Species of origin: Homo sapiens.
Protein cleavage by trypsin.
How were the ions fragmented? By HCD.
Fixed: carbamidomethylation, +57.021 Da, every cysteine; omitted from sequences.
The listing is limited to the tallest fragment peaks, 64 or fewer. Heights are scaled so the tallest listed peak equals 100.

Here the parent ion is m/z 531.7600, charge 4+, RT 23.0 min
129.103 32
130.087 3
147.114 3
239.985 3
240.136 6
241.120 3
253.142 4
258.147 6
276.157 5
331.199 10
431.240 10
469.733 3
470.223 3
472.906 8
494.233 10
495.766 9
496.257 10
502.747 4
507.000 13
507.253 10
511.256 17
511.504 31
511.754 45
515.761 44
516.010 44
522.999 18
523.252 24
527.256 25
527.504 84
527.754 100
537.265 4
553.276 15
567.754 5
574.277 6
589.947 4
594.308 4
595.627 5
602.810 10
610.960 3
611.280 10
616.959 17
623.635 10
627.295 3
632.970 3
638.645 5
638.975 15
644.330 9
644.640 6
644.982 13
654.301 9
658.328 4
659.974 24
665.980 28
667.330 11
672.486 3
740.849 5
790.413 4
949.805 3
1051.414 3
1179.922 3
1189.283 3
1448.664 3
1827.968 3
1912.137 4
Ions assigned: 147.11 -> y1; 276.16 -> y2; 331.20 -> y5++; 431.24 -> y7++; 495.77 -> y8++; 553.28 -> y9++; 602.81 -> y10++; 667.33 -> y11++; 740.85 -> y12++; 494.23 -> y12+++; 665.98 -> y16+++; 258.15 -> b2; 644.33 -> b5; 567.75 -> b9++; 616.96 -> b15+++; 659.97 -> b16+++; 129.10 -> y1-H2O; 130.09 -> y1-NH3; 658.33 -> y11-H2O++; 240.14 -> b2-H2O; 241.12 -> b2-NH3; 627.30 -> b5-NH3; 515.76 -> precursor-CH4SO++++; 527.26 -> precursor-H2O++++; 527.50 -> precursor-NH3++++; 516.01 -> precursor-CH4SO++++ isotope; 527.75 -> precursor-NH3++++ isotope
Putative peptide: KEEEKM[+15.9949]EVDEAEKKEEK - 0.99
Chemical formula: C87H146N22O37S | Mass error: +7.9 ppm | Backbone bonds with an ion: 11 of 16 | Species: Homo sapiens | Observed mass: 2123.011 Da | Residues whose order the peaks leave open: E3-K5, A11-E12, K13-E15